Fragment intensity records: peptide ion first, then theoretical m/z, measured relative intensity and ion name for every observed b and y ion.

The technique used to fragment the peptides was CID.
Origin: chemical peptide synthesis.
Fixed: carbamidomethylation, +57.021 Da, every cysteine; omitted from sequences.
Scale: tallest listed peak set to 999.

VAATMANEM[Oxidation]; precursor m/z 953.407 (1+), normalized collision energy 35
295.096: I = 50 y2+
343.198: I = 20 b4+
409.139: I = 290 y3+
474.238: I = 100 b5+
480.176: I = 480 y4+
545.275: I = 210 b6+
611.216: I = 509 y5+
659.318: I = 290 b7+
712.264: I = 470 y6+
783.301: I = 539 y7+
788.361: I = 999 b8+
854.338: I = 60 y8+

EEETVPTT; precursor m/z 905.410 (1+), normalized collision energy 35
259.092: I = 21 b2+
318.166: I = 118 y3+
388.135: I = 86 b3+
417.234: I = 32 y4+
489.183: I = 21 b4+
588.251: I = 999 b5+
685.304: I = 43 b6+
786.352: I = 129 b7+

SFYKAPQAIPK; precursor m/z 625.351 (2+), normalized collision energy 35
235.108: I = 80 b2+
244.166: I = 460 y2+
357.250: I = 30 y3+
362.721: I = 20 y7++
398.171: I = 110 b3+
426.769: I = 100 y8++
428.287: I = 20 y4+
447.229: I = 40 b8++
503.771: I = 20 b9++
508.300: I = 410 y9++
526.266: I = 150 b4+
552.298: I = 30 b10++
556.345: I = 20 y5+
581.835: I = 40 y10++
597.303: I = 410 b5+
653.398: I = 559 y6+
724.435: I = 659 y7+
822.414: I = 20 b7+
852.530: I = 290 y8+
893.452: I = 110 b8+
1006.536: I = 999 b9+
1015.594: I = 150 y9+
1103.588: I = 10 b10+

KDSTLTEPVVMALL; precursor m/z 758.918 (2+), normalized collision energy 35
245.186: I = 40 y2+
316.223: I = 40 y3+
447.264: I = 50 y4+
535.790: I = 10 b10++
545.293: I = 60 b5+
546.332: I = 40 y5+
601.310: I = 80 b11++
646.341: I = 100 b6+
693.371: I = 999 b13++
742.453: I = 250 y7+
775.383: I = 280 b7+
871.496: I = 40 y8+
872.436: I = 30 b8+
971.504: I = 70 b9+
972.543: I = 70 y9+
1070.573: I = 140 b10+
1085.627: I = 10 y10+
1201.613: I = 70 b11+
1272.650: I = 170 b12+
1273.707: I = 140 y12+

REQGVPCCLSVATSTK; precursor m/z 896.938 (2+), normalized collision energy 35
286.151: I = 20 b2+
335.193: I = 90 y3+
414.210: I = 40 b3+
436.240: I = 150 y4+
471.231: I = 130 b4+
483.750: I = 30 y9++
494.210: I = 20 b8++
507.277: I = 240 y5+
550.752: I = 30 b9++
563.765: I = 10 y10++
570.299: I = 919 b5+
594.268: I = 50 b10++
606.346: I = 100 y6+
612.292: I = 20 y11++
643.803: I = 60 b11++
661.826: I = 20 y12++
667.352: I = 30 b6+
679.321: I = 70 b12++
690.336: I = 10 y13++
693.378: I = 190 y7+
729.845: I = 50 b13++
773.361: I = 30 b14++
806.462: I = 100 y8+
818.887: I = 10 y15++
823.885: I = 30 b15++
827.383: I = 110 b7+
966.492: I = 100 y9+
987.414: I = 90 b8+
1100.498: I = 310 b9+
1126.523: I = 40 y10+
1187.530: I = 230 b10+
1223.576: I = 999 y11+
1286.598: I = 559 b11+
1322.644: I = 20 y12+
1357.635: I = 480 b12+
1379.666: I = 40 y13+
1458.683: I = 250 b13+
1507.724: I = 10 y14+
1545.715: I = 150 b14+
1636.767: I = 20 y15+
1646.762: I = 110 b15+

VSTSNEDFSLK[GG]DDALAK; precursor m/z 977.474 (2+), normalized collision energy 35
331.234: I = 70 y3+
402.271: I = 180 y4+
489.230: I = 20 b5+
494.277: I = 10 y8++
517.298: I = 220 y5+
537.793: I = 30 y9++
611.327: I = 20 y10++
618.273: I = 60 b6+
632.325: I = 490 y6+
661.815: I = 20 b11++
668.841: I = 20 y11++
733.300: I = 170 b7+
776.842: I = 30 b13++
790.384: I = 120 y13++
812.360: I = 10 b14++
833.900: I = 290 y14++
868.902: I = 20 b15++
874.463: I = 689 y7+
880.368: I = 110 b8+
884.423: I = 460 y15++
904.421: I = 50 b16++
927.939: I = 300 y16++
967.400: I = 20 b9+
987.547: I = 260 y8+
1074.579: I = 999 y9+
1080.484: I = 70 b10+
1221.647: I = 619 y10+
1322.622: I = 170 b11+
1336.674: I = 539 y11+
1437.649: I = 140 b12+
1465.717: I = 210 y12+
1552.676: I = 110 b13+
1579.760: I = 100 y13+
1623.713: I = 70 b14+
1666.792: I = 40 y14+
1736.797: I = 110 b15+
1767.840: I = 10 y15+
1807.834: I = 60 b16+

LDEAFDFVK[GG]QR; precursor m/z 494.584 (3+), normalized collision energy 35
175.119: I = 20 y1+
229.118: I = 110 b2+
273.161: I = 20 y3++
303.178: I = 30 y2+
322.696: I = 20 y4++
358.161: I = 20 b3+
396.230: I = 50 y5++
429.198: I = 20 b4+
453.743: I = 20 y6++
527.277: I = 70 y7++
545.315: I = 100 y3+
562.796: I = 220 y8++
576.266: I = 10 b5+
590.288: I = 10 b9++
627.317: I = 999 y9++
644.384: I = 30 y4+
654.317: I = 20 b10++
684.831: I = 120 y10++
691.293: I = 30 b6+
838.362: I = 30 b7+

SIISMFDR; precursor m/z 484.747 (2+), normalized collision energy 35
201.123: I = 320 b2+
290.146: I = 30 y2+
314.207: I = 160 b3+
384.689: I = 270 y6++
401.239: I = 70 b4+
437.214: I = 190 y3+
532.280: I = 40 b5+
568.255: I = 130 y4+
655.287: I = 569 y5+
679.348: I = 20 b6+
768.371: I = 999 y6+
794.375: I = 20 b7+

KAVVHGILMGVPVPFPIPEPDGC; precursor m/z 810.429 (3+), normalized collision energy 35
351.097: I = 10 y3+
409.766: I = 10 b8++
448.150: I = 350 y4+
475.286: I = 30 b9++
503.797: I = 40 b10++
553.331: I = 330 b11++
601.858: I = 40 b12++
651.392: I = 310 b13++
674.245: I = 410 y6+
699.918: I = 10 b14++
705.441: I = 20 b7+
773.452: I = 220 b15++
821.979: I = 20 b16++
878.521: I = 999 b17++
884.382: I = 80 y8+
927.047: I = 20 b18++
949.565: I = 10 b9+
991.568: I = 969 b19++
1006.587: I = 10 b10+
1040.095: I = 30 b20++
1097.608: I = 40 b21++
1105.655: I = 60 b11+
1126.119: I = 170 b22++
1128.503: I = 140 y10+
1301.776: I = 50 b13+
1324.624: I = 130 y12+